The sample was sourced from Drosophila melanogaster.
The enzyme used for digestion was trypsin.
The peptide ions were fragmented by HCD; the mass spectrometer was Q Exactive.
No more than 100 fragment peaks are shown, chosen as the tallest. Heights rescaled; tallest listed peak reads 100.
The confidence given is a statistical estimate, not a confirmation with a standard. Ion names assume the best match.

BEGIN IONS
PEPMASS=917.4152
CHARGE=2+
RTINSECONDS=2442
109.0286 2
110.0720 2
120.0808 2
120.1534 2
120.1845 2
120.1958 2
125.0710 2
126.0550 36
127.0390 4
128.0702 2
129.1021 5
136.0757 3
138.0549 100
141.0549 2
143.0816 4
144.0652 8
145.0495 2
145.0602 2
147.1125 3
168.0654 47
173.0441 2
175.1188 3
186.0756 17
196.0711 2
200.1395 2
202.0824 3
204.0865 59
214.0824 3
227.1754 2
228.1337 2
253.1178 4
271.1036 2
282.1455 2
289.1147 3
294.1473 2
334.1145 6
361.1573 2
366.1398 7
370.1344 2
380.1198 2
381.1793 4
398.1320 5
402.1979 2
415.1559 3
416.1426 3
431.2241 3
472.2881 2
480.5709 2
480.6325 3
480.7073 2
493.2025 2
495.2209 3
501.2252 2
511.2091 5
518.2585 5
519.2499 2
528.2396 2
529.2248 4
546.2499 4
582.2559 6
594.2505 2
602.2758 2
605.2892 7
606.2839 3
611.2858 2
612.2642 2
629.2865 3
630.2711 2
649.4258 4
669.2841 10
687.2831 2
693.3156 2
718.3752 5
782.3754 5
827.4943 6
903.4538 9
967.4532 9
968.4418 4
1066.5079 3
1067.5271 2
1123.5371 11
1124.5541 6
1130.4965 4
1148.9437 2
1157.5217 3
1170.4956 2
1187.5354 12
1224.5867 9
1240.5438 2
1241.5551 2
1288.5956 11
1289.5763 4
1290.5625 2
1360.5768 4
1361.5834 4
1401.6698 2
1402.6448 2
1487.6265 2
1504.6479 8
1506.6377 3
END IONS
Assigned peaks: y(11) = 1187.5354 | y(11)-CH4SO = 1123.5371 | y(12) = 1288.5956 | y(6) = 669.2841 | y(9) = 967.4532 | y(12)-CH4SO = 1224.5867 | y(9)-CH4SO = 903.4538 | y(6)-CH4SO = 605.2892 | y(5) = 582.2559 | a(6) = 518.2585 | y(7) = 782.3754 | y(7)-CH4SO = 718.3752 | y(1)-H2O = 129.1021 | y(10) = 1130.4965 | b(6) = 546.2499 | y(3) = 381.1793 | b(6)-NH3 = 529.2248 | y(4) = 495.2209 | y(10)-CH4SO = 1066.5079 | imm. Y = 136.0757 | b(5)-NH3 = 416.1426 | y(1) = 147.1125 | b(5)-H2O = 415.1559 | b(7)-H2O = 629.2865 | y(4)-CH4SO = 431.2241 | b(3)-H2O = 214.0824 | y(2) = 294.1473 | y(13) = 1401.6698 | b(7)-NH3 = 630.2711 | b(2) = 145.0602 | b(6)-H2O = 528.2396 | b(8)-NH3 = 687.2831 | y(11)-NH3 = 1170.4956
Match: GSSSNLTGYGQLSSNSM(ox)K
Assignment confidence: very high
Mods: oxidation on M17
Intensity explained: 27%
Bonds covered: 13 of 17
Protein match: Patronin (Patronin, A1ZAU8)
Protein's organism: Drosophila melanogaster